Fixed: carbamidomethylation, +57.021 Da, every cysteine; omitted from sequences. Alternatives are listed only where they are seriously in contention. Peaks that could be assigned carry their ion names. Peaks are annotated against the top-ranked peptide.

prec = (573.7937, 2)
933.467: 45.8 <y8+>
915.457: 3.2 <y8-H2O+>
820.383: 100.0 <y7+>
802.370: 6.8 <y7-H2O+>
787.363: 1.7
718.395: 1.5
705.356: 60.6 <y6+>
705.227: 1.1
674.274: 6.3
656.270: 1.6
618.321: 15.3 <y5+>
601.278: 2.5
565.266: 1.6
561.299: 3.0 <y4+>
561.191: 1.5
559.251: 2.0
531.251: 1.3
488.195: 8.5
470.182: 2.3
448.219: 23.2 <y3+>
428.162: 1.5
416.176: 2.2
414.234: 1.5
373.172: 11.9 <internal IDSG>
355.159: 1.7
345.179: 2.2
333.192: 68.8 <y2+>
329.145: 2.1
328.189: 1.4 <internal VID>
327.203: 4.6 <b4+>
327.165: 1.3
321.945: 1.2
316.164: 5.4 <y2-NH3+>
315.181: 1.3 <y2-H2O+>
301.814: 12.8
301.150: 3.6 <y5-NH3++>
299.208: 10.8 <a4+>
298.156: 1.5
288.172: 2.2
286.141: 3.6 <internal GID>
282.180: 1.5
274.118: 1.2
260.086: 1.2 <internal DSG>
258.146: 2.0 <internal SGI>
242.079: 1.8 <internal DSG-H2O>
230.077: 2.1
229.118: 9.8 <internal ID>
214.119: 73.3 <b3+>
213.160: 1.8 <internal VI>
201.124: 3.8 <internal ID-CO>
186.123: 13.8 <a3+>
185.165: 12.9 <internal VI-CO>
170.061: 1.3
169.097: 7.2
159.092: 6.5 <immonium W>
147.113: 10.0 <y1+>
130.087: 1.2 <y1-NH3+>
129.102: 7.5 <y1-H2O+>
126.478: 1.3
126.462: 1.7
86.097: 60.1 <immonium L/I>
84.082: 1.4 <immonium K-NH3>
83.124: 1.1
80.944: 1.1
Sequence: GGVIDSGIDWK
Assignment confidence: near certain
PTMs: none
Molecular formula: C51H79N13O17
Monoisotopic mass: 1145.5717 Da
Precursor error: +1.0 ppm
Explained intensity: 88%
Protein: CENP-V/GFA domain-containing protein (SMACR_01049, A0A8S8ZWY5)
Position in protein: 111-121
Species: Sordaria macrospora
Measured neutral mass: 1145.573 Da

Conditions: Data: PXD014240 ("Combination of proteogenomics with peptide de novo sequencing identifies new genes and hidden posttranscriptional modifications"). Sample organism: Sordaria macrospora. Sample conditions: strain: R19027 (wild type); genotype: wild type; genome: PRJNA391581; material: mycelium; time: 7 days; medium: BMM liquid medium; method: trypsin digestion, pH 8. The sample was digested using trypsin.